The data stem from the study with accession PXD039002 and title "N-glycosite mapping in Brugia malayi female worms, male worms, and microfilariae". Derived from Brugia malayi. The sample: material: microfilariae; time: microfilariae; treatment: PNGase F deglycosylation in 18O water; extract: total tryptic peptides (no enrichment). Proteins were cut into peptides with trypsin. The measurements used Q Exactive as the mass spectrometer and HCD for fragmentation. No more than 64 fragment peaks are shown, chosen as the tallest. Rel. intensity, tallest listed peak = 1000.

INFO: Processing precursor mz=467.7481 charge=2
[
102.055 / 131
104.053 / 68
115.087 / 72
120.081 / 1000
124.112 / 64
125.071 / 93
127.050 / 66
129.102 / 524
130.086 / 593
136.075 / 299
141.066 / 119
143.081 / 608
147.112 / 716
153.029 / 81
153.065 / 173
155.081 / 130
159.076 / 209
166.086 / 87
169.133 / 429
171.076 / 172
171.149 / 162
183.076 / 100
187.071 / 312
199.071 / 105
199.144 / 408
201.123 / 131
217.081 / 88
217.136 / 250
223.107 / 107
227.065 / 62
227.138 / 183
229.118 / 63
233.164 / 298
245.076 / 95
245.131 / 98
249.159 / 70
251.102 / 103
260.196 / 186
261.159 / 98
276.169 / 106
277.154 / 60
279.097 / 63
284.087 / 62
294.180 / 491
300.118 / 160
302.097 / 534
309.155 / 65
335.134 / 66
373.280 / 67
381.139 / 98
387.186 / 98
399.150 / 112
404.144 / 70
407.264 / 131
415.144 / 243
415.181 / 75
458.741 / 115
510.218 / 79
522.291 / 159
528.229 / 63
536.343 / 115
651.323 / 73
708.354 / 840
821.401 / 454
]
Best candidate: (-17.03)-QATDYILK - 90%
Modifications: cyclisation to pyroglutamate on the N-terminus
Chemical formula: C43H67N9O14
Calculated monoisotopic mass: 933.4807 Da
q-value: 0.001
Peak annotations: 129.10 = y1-H2O | 130.09 = y1-NH3 | 136.08 = Y immonium | 147.11 = y1 | 155.08 = a2 | 183.08 = b2 | 260.20 = y2 | 373.28 = y3 | 381.14 = b4-H2O | 399.15 = b4 | 458.74 = precursor-H2O^2 | 536.34 = y4
Looks chimeric with: ISDPDLFK, charge 2, m/z 467.75; its peaks: 201.12 = b2 | 294.18 = y2 | 407.26 = y3 | 522.29 = y4 | 528.23 = b5 | 821.40 = y7